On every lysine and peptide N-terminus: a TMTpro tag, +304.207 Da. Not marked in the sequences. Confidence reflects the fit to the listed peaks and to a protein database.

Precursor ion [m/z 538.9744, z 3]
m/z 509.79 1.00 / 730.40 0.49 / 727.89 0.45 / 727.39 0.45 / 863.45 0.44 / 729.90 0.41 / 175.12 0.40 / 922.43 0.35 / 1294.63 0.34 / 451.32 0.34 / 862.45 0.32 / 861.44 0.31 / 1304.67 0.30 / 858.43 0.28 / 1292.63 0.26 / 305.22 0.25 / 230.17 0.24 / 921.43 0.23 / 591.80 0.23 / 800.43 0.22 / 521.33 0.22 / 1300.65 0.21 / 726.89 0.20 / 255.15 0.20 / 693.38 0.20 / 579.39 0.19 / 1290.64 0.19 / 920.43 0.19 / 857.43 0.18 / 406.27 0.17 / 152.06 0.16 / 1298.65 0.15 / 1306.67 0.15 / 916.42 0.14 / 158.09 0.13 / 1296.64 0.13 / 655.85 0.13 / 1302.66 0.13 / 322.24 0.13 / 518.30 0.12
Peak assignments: 451.32 y1, 579.39 y2, 406.27 b1, 305.22 cleaved tag
Hits:
1. TRESEEQK - 85%
2. something else - 15%
Modifications: only the fixed ones
Monoisotopic mass: 1613.8870 Da
Cleavages seen: 3 of 7
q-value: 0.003
Organism: Mus musculus
Precursor neutral mass: 1613.901 Da

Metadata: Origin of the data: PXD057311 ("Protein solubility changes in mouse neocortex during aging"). The biological source of the sample is Mus musculus. The study examines how protein solubility changes in mouse neocortex during aging, profiling the insoluble proteome (insolubilome) as a readout of proteostasis. Neocortex tissue fractions from mice of different ages were labelled with 18-plex TMT, pooled and fractionated, so every run contains all conditions. Conditions of this sample: run type: fraction series; material: neocortex; fraction: basic pH fraction 42. Proteins were subjected to digestion with trypsin. Spectra from Orbitrap Exploris 480, fragmentation method HCD.